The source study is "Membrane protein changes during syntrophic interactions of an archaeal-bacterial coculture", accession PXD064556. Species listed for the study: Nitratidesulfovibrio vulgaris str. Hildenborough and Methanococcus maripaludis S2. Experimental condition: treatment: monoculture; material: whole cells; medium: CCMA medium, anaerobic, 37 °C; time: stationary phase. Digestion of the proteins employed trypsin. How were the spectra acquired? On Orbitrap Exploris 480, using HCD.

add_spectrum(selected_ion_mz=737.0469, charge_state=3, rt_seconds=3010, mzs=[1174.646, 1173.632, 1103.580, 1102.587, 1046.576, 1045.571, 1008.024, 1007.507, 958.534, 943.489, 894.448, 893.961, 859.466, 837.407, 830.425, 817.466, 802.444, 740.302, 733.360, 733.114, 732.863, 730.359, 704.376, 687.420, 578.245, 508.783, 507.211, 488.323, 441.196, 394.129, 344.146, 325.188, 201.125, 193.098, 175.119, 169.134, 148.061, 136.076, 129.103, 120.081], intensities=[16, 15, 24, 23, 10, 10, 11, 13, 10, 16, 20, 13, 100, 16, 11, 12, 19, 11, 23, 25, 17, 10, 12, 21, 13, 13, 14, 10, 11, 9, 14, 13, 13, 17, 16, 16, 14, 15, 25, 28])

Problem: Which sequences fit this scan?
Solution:
#1 IDDYIAMTIAGSVGDAQSLIR | confident

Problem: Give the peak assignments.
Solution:
175.119 → y1+
488.323 → y4+
687.420 → y6+
802.444 → y7+
859.466 → y8+
958.534 → y9+
1045.571 → y10+
1102.587 → y11+
1173.632 → y12+
344.146 → b3+
507.211 → b4+
201.125 → a2+
136.076 → imm Y
1046.576 → y10+ iso1

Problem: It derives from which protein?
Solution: Proteasome subunit beta (psmB, Q6LZD4, Methanococcus maripaludis), residues 51 to 71.

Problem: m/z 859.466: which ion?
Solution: It is y8+ at m/z 859.466: the last 8 residues (GDAQSLIR), charge 1+.